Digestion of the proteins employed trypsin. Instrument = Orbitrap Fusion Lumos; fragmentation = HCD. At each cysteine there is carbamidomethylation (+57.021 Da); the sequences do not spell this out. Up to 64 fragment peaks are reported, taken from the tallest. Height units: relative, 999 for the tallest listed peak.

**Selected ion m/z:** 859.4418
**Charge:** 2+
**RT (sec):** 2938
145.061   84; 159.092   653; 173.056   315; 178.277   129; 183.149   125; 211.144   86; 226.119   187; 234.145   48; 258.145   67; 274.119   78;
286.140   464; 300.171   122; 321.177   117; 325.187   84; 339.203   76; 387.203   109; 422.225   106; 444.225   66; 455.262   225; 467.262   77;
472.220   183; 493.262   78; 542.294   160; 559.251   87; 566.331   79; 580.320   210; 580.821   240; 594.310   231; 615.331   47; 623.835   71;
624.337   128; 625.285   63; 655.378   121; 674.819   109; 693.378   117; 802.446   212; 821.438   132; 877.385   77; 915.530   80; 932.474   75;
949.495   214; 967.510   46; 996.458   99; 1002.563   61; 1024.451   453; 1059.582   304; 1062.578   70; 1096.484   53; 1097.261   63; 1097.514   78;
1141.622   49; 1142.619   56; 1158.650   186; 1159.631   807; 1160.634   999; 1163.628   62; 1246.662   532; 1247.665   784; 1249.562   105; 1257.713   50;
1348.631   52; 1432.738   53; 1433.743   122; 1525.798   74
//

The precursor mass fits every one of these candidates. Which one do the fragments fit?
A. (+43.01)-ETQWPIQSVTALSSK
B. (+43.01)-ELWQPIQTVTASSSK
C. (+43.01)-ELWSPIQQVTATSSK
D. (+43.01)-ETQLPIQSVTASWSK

The answer is C. b and y ions matched: 3 for A, 8 for B, 18 for C and 2 for D.

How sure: 0.90
Ions assigned: 234.145 [y2] | 321.177 [y3] | 422.225 [y4] | 493.262 [y5] | 594.310 [y6] | 693.378 [y7] | 821.438 [y8] | 949.495 [y9] | 1062.578 [y10] | 1159.631 [y11] | 580.320 [y11++] | 1246.662 [y12] | 623.835 [y12++] | 1432.738 [y13] | 173.056 [b1] | 286.140 [b2] | 472.220 [b3] | 559.251 [b4] | 932.474 [y9-NH3] | 1141.622 [y11-H2O] | 145.061 [a1] | 258.145 [a2] | 444.225 [a3] | 183.149 [PI-CO internal] | 211.144 [PI internal] | 274.119 [WS internal] | 300.171 [LW internal] | 339.203 [PIQ internal] | 387.203 [LWS internal] | 467.262 [PIQQ internal] | 566.331 [PIQQV internal] | 159.092 [imm. W] | 580.821 [y11++ isotope] | 1142.619 [y11-H2O isotope] | 1160.634 [y11 isotope] | 1247.665 [y12 isotope]